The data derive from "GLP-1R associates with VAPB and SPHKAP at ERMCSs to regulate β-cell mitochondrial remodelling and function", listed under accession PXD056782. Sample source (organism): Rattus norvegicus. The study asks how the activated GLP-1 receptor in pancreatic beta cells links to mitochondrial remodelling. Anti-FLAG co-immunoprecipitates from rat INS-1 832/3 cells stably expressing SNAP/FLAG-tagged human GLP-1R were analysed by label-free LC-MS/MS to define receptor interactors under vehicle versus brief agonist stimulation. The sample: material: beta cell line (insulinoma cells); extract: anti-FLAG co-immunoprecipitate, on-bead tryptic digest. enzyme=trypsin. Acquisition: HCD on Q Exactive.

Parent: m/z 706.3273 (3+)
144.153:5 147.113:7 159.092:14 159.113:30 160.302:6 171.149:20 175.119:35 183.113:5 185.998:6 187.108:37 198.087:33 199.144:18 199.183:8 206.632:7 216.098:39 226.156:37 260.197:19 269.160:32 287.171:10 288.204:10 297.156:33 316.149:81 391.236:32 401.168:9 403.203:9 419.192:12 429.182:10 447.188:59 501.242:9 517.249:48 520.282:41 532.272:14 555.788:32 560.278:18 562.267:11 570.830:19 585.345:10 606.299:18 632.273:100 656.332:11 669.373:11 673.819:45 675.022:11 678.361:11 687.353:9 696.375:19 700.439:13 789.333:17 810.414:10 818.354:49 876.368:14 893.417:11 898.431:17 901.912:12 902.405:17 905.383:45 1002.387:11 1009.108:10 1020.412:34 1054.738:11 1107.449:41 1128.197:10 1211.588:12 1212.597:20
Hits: {"GASVPKPTGSQSDSWDNNNR": "very strong, 99%"}
Mods: none | Molecular formula: C86H133N29O34 | Calculated mass: 2115.9570 Da | Precursor error: +1.5 ppm | Backbone bonds with an ion: 11 of 19 | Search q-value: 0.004 | Precursor neutral mass: 2115.960 Da
Ions assigned: 175.119 [y1] | 403.203 [y3] | 517.249 [y4] | 632.273 [y5] | 818.354 [y6] | 905.383 [y7] | 1020.412 [y8] | 1107.449 [y9] | 789.333 [y14²⁺] | 901.912 [y16²⁺] | 216.098 [b3] | 1212.597 [b13] | 401.168 [y6-NH3²⁺] | 198.087 [b3-H2O] | 297.156 [b4-H2O] | 159.092 [immonium W]